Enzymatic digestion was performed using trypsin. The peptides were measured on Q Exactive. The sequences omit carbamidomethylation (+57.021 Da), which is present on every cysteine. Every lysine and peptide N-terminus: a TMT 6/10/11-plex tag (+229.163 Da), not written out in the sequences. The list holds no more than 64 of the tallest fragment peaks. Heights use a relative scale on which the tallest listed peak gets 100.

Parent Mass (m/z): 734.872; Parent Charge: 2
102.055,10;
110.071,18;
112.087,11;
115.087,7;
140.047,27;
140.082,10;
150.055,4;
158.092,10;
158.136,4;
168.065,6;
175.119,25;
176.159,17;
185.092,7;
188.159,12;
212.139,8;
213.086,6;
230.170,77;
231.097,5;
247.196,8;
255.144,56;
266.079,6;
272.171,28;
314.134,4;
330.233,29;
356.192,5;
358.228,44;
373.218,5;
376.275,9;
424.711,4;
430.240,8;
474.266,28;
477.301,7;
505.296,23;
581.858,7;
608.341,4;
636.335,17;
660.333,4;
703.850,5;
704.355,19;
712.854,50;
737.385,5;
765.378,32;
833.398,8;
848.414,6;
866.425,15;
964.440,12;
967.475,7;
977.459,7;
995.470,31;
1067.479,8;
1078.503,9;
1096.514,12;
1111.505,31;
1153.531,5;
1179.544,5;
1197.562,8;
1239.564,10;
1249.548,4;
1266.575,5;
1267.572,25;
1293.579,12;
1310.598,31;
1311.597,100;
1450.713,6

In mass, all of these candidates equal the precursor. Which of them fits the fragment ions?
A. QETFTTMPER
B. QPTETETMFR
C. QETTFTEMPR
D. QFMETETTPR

D. Per candidate, the matched b and y ions number 3 for A, 3 for B, 5 for C and 16 for D.

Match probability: 99%
Labelled peaks: imm(E) = 102.055, imm(R-NH3) = 112.087, y1-NH3 = 158.092, y1 = 175.119, ET-H2O internal = 213.086, cleaved tag = 230.170, ET internal = 231.097, y2-NH3 = 255.144, y2 = 272.171, a1 = 330.233, y3-NH3 = 356.192, b1 = 358.228, y3 = 373.218, y4 = 474.266, a2 = 477.301, b2 = 505.296, a3 = 608.341, b3 = 636.335, y6 = 704.355, a4 = 737.385, b4 = 765.378, y7 = 833.398, b5-H2O = 848.414, b5 = 866.425, y8 = 964.440, a6 = 967.475, b6-H2O = 977.459, b6 = 995.470, b7-H2O = 1078.503, b7 = 1096.514, y9 = 1111.505, b8-H2O = 1179.544, b8 = 1197.562